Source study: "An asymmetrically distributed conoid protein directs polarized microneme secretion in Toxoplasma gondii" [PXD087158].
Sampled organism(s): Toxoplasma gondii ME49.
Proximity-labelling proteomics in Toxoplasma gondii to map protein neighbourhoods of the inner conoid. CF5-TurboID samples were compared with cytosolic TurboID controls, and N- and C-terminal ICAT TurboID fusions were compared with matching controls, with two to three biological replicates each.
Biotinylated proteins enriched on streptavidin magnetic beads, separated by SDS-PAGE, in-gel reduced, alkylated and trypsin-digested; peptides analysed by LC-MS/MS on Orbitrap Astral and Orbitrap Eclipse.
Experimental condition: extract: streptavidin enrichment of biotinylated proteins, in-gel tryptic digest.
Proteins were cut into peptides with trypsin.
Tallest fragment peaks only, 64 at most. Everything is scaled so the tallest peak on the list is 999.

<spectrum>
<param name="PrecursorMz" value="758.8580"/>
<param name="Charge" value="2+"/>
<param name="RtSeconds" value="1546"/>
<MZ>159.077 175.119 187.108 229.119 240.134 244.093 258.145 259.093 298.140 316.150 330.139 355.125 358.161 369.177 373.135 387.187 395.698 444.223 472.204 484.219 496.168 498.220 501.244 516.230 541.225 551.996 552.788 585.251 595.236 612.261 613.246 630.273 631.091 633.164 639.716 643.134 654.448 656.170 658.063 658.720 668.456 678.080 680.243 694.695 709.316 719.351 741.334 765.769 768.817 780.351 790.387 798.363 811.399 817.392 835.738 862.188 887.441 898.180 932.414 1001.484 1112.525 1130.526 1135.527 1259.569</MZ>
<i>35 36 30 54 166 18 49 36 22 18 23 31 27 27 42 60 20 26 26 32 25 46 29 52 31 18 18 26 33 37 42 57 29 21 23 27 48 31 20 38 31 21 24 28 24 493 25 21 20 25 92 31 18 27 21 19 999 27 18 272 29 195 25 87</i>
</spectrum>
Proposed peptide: ASVEENPAPC(cam)SSLR [99%]
Modified residues: carbamidomethylation on C10
Theoretical neutral mass: 1515.6988 Da
Precursor error: +1.8 ppm
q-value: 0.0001
Source protein: CW-type domain-containing protein (TGME49_244120, S8FA60)
Protein positions: 191-204
Residues the ladder does not order: A1-S2, P9-L13
Identified fragments: 887.441 -> y8, 719.351 -> y6, 1001.484 -> y9, 1130.526 -> y10, 240.134 -> b3-H2O, 790.387 -> y7, 1259.569 -> y11, 387.187 -> b4, 630.273 -> b6, 229.119 -> internal VE, 516.230 -> b5, 258.145 -> b3, 498.220 -> b5-H2O, 373.135 -> internal EEN, 613.246 -> b6-NH3, 612.261 -> b6-H2O, 259.093 -> internal EE, 175.119 -> y1, 159.077 -> b2, 355.125 -> internal EEN-H2O, 798.363 -> b8, 187.108 -> internal SV, 501.244 -> y9++, 1112.525 -> y10-H2O, 369.177 -> b4-H2O, 358.161 -> internal VEE, 444.223 -> y8++, 472.204 -> internal VEEN, 780.351 -> b8-H2O, 709.316 -> b7-H2O, 298.140 -> internal SVE-H2O, 395.698 -> y7++, 316.150 -> internal SVE, 244.093 -> internal EN